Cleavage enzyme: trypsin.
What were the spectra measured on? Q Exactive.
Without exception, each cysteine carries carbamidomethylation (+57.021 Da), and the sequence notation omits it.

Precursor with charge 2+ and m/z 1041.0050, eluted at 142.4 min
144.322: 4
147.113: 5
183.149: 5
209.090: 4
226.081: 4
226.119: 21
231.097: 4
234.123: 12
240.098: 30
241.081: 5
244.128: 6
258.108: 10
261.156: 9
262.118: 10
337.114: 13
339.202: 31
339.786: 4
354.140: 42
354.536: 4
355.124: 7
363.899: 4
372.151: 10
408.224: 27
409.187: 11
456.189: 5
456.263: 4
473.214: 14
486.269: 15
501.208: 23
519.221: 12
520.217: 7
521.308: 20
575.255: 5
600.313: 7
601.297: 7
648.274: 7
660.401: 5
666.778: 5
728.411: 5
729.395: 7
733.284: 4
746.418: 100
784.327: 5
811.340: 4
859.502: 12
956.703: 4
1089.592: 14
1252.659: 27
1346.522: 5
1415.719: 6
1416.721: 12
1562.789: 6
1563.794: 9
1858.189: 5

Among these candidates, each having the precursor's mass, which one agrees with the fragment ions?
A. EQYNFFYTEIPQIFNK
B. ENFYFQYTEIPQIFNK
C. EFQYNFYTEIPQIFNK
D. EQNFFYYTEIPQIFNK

D
Ion types: b and y; matched: 9 for A, 8 for B, 8 for C and 13 for D.

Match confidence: 99%
Labelled peaks: 147.113 -> y_1, 226.119 -> internal PQ, 231.097 -> internal TE, 234.123 -> internal NF-CO, 240.098 -> b_2-H2O, 241.081 -> b_2-NH3, 244.128 -> y_2-NH3, 258.108 -> b_2, 261.156 -> y_2, 262.118 -> internal NF, 339.202 -> internal IPQ, 354.140 -> b_3-H2O, 355.124 -> b_3-NH3, 372.151 -> b_3, 408.224 -> y_3, 409.187 -> internal NFF, 486.269 -> internal PQIF, 501.208 -> b_4-H2O, 519.221 -> b_4, 521.308 -> y_4, 600.313 -> internal PQIFN, 648.274 -> b_5-H2O, 729.395 -> y_6-NH3, 746.418 -> y_6, 811.340 -> b_6-H2O, 859.502 -> y_7, 1089.592 -> y_9, 1252.659 -> y_10, 1415.719 -> y_11, 1562.789 -> y_12, 1563.794 -> y_12 13C